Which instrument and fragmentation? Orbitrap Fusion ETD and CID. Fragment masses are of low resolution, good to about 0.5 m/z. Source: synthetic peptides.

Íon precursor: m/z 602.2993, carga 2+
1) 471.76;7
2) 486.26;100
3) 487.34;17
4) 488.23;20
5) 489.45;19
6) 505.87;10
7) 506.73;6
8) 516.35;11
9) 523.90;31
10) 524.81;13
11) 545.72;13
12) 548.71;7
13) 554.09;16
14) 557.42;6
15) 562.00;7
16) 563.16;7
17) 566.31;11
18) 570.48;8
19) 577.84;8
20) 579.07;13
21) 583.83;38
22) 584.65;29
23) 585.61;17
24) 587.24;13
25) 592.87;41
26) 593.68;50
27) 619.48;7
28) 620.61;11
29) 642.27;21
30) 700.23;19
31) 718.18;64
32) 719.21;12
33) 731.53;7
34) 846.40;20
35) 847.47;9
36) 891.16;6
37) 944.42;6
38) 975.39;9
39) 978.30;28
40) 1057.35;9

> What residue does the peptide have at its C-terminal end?
Lysine [K].

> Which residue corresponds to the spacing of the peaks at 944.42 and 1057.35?
The interval measures 112.93 and matches leucine or isoleucine (L/I), residue mass 113.08.

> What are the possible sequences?
DIEGM[Oxidation]GVPEIK
Assignment confidence: 0.99

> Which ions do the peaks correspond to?
| m/z | ion |
|---|---|
| 486.26 | y4 |
| 487.34 | y4 M+1 |
| 488.23 | y9(2+) |
| 562.00 | b5 |
| 593.68 | precursor-18(2+) |
| 642.27 | y6 |
| 700.23 | b7-18 |
| 718.18 | b7 |
| 719.21 | b7 M+1 |
| 846.40 | y8 |
| 847.47 | y8 M+1 |
| 944.42 | b9 |
| 975.39 | y9 |
| 1057.35 | b10 |